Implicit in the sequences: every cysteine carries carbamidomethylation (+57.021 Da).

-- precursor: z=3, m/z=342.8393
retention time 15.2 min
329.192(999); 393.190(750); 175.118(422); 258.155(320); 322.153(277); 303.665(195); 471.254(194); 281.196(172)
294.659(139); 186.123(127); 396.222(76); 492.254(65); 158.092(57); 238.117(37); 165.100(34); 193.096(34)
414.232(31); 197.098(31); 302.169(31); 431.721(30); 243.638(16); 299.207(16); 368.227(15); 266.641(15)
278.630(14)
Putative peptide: GKLDGYAM[Oxidation]R
How sure: 99%
Could also be: none in contention
Formula: C43H71N13O14S; Calculated mass: 1025.4964 Da; Explained intensity: 88%; Bond coverage: 7 of 8; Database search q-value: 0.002
Peak annotations: 329.192 (y3-CH4SO), 393.190 (y3), 175.118 (y1), 258.155 (y2-CH4SO), 322.153 (y2), 471.254 (b5), 281.196 (b3-H2O), 186.123 (b2), 396.222 (b4-H2O), 492.254 (y4-CH4SO), 158.092 (y1-NH3), 165.100 (y3-CH4SO++), 414.232 (b4), 197.098 (y3++), 299.207 (b3), 278.630 (y4++)

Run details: The sample: organism: Homo sapiens; material: dental calculus (ancient). The peptides come from proteins digested with trypsin. Spectra from Q Exactive HF.